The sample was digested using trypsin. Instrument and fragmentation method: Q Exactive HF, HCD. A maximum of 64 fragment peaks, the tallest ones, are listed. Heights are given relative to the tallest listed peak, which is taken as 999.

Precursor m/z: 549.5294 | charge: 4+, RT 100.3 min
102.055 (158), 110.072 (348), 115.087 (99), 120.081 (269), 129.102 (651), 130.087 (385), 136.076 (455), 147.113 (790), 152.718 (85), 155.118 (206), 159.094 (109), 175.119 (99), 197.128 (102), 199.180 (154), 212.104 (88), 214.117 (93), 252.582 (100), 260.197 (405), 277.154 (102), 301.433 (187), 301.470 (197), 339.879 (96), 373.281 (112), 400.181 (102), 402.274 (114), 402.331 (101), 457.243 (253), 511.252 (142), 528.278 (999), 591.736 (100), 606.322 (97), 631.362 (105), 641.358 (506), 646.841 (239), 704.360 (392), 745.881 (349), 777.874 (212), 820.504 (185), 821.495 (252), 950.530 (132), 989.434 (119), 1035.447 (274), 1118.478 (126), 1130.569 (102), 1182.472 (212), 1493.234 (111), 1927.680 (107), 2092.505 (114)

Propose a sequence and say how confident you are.
KQEAAIM(+15.99)DYNRDIEEILK (prob. 99%)

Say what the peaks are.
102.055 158 immonium E
110.072 348 ?
115.087 99 ?
120.081 269 b2-H2O^2
129.102 651 y1-H2O
130.087 385 y1-NH3
136.076 455 immonium Y
147.113 790 y1
152.718 85 ?
155.118 206 ?
159.094 109 ?
175.119 99 ?
197.128 102 ?
199.180 154 ?
212.104 88 ?
214.117 93 ?
252.582 100 ?
260.197 405 y2
277.154 102 ?
301.433 187 ?
301.470 197 ?
339.879 96 ?
373.281 112 y3
400.181 102 int(QEAA)
402.274 114 ?
402.331 101 ?
457.243 253 b4
511.252 142 b5-NH3
528.278 999 b5
591.736 100 ?
606.322 97 ?
631.362 105 y5
641.358 506 b6
646.841 239 y10^2
704.360 392 y11^2
745.881 349 y12-CH4SO^2
777.874 212 y12^2
820.504 185 ?
821.495 252 ?
950.530 132 ?
989.434 119 ?
1035.447 274 ?
1118.478 126 ?
1130.569 102 ?
1182.472 212 ?
1493.234 111 ?
1927.680 107 ?
2092.505 114 ?